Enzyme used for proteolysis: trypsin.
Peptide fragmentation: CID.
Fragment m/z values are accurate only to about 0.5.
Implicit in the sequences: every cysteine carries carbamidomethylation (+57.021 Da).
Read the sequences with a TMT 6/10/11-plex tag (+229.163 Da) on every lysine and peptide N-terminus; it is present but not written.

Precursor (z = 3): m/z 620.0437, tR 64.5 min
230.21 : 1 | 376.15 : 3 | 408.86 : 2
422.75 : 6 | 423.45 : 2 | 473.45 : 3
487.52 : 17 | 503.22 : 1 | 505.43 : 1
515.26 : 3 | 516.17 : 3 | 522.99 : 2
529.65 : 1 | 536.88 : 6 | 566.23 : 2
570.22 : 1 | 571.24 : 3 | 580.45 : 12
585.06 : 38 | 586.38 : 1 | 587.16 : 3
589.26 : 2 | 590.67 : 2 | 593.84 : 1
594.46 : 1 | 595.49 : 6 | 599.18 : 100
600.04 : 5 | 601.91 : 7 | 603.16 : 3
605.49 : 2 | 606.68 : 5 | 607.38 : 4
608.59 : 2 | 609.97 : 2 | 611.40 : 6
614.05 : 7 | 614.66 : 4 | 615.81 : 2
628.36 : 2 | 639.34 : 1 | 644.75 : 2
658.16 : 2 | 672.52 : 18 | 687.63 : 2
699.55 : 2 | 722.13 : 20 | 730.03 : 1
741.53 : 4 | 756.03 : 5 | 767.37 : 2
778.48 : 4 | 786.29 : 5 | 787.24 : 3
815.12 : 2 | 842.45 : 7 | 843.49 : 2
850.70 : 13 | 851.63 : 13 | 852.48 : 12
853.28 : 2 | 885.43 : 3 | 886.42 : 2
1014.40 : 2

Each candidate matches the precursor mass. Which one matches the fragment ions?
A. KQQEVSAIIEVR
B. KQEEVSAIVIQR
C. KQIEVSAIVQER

Choice B (KQEEVSAIVIQR).

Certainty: 0.95
Ion assignments: 515.26: y4, 699.55: y6, 885.43: y8, 422.75: b3^2, 487.52: b4^2, 536.88: b5^2, 580.45: b6^2, 672.52: b8^2, 722.13: b9^2, 778.48: b10^2, 842.45: b11^2, 611.40: y5-NH3, 886.42: y8 M+1